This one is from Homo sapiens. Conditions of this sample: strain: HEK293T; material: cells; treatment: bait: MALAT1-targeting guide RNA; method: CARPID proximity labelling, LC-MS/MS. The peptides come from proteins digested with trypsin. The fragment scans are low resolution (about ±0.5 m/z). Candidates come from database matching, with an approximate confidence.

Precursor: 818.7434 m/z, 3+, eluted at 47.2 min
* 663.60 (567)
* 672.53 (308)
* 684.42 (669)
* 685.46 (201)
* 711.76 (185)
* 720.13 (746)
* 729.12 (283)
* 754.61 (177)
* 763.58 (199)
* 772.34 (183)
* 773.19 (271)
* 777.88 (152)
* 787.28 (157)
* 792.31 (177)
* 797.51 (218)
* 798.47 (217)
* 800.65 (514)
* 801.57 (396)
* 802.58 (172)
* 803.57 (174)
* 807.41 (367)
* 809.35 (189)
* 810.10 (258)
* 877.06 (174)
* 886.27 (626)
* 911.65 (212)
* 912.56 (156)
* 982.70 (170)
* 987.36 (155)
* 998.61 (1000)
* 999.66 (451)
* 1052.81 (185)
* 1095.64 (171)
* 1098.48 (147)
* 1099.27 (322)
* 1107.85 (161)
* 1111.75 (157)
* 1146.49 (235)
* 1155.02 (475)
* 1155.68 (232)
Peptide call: LQPHEFQGGTFTISNLGM[Dioxidation]FGIK
Estimated confidence: 40%
Alternative assignments: something unlisted (prob. 60%)
Ions assigned: 663.60 (b12-H2O^2) | 672.53 (b12^2) | 684.42 (y6) | 685.46 (y6 M+1) | 720.13 (b13-H2O^2) | 729.12 (b13^2) | 763.58 (b14-H2O^2) | 772.34 (b14^2) | 797.51 (y7) | 886.27 (b16^2) | 911.65 (y8) | 912.56 (y8 M+1) | 998.61 (y9) | 999.66 (y9 M+1) | 1095.64 (b10) | 1111.75 (y10) | 1155.02 (b21^2)